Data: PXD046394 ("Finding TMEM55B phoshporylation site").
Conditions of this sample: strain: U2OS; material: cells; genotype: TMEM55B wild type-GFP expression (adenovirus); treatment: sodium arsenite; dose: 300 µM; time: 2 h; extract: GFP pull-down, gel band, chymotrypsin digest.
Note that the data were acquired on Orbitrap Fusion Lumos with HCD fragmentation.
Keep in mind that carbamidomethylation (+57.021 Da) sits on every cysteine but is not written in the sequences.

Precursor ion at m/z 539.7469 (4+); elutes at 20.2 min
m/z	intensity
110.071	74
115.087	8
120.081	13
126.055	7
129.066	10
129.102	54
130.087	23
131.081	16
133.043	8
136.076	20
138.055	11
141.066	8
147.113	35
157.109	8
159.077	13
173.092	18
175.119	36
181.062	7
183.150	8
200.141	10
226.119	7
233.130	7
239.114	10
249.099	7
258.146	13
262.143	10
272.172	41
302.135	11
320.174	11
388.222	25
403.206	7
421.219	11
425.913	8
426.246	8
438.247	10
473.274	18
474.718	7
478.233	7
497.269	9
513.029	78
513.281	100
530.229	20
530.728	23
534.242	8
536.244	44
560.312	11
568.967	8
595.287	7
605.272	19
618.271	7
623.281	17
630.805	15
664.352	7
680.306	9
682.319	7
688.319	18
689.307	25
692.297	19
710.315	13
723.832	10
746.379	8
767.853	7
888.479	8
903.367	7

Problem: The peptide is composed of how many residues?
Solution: Peptide length = 18 residues.

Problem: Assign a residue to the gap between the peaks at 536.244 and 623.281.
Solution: For a gap of 87.037, the match is serine (S), with residue mass 87.032.

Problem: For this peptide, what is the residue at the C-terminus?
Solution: K, lysine.

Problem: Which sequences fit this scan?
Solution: RYTN(+0.98)SSADNEECRVPTQK - 99%

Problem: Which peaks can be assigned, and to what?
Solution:
129.102 y1-H2O
130.087 y1-NH3
133.043 immonium C(cam)
136.076 immonium Y
147.113 y1
258.146 y2-NH3
320.174 b2
403.206 b3-H2O
421.219 b3
473.274 y4
536.244 b4
595.287 a5
605.272 b5-H2O
623.281 b5
630.805 y10²⁺
682.319 a6
688.319 y11²⁺
692.297 b6-H2O
710.315 b6
723.832 y12²⁺
888.479 y7

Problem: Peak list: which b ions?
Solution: b2, b3, b4, b5 and b6.

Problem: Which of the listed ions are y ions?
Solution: y1, y4, y7, y10, y11 and y12.